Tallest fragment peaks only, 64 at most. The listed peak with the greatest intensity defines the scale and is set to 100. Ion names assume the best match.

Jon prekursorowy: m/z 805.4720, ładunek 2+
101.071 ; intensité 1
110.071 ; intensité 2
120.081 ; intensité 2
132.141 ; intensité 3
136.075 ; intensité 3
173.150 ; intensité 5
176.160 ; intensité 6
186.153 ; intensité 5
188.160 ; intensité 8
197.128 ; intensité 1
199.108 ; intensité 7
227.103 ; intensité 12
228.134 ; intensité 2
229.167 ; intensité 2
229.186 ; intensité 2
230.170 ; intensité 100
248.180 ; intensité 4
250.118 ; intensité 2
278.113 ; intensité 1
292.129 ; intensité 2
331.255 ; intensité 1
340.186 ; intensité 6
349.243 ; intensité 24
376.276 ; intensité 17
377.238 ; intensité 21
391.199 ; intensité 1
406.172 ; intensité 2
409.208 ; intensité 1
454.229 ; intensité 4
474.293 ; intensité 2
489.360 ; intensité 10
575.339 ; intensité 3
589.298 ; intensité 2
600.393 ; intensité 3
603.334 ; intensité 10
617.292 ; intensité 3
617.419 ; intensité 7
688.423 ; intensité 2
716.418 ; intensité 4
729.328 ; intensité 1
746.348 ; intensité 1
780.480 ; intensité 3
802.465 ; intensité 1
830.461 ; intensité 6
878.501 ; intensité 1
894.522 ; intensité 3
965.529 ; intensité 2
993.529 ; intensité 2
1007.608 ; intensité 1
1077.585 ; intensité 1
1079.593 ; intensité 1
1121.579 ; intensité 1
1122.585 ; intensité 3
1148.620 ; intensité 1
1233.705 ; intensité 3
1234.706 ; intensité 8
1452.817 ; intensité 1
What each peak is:
376.276	y1
489.360	y2
617.419	y3
780.480	y4
894.522	y5
1007.608	y6
1233.705	y8
377.238	b1
474.293	b2
603.334	b3
716.418	b4
830.461	b5
993.529	b6
1121.579	b7
600.393	y3-NH3
349.243	a1
575.339	a3
688.423	a4
802.465	a5
965.529	a6
340.186	PEL internal
391.199	LNY internal
406.172	NYQ internal
454.229	PELN internal
617.292	PELNY internal
101.071	imm. Q
120.081	imm. F
136.075	imm. Y
230.170	cleaved tag
Candidates, best first: {"[TMT6plex]-FPELNYQLK[TMT6plex]": "99%"}
Modified residues: a TMT 6/10/11-plex tag on the N-terminus and a TMT 6/10/11-plex tag on K9
Molecular formula: C71[13C]8H122N14[15N]2O19
Theoretical neutral mass: 1608.9281 Da
Precursor error: +0.8 ppm
Share of listed intensity explained: 74%
Bond coverage: 8 of 8
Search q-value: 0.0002
Protein's organism: Homo sapiens
Observed mass: 1608.929 Da
Order not fixed by the main ion series: none

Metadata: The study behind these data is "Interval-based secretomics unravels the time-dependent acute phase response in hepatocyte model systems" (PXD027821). The origin of the sample is Homo sapiens. Recorded for this sample: material: secretome (cell culture supernatant). The enzyme used for digestion was trypsin. Spectrometer: Q Exactive.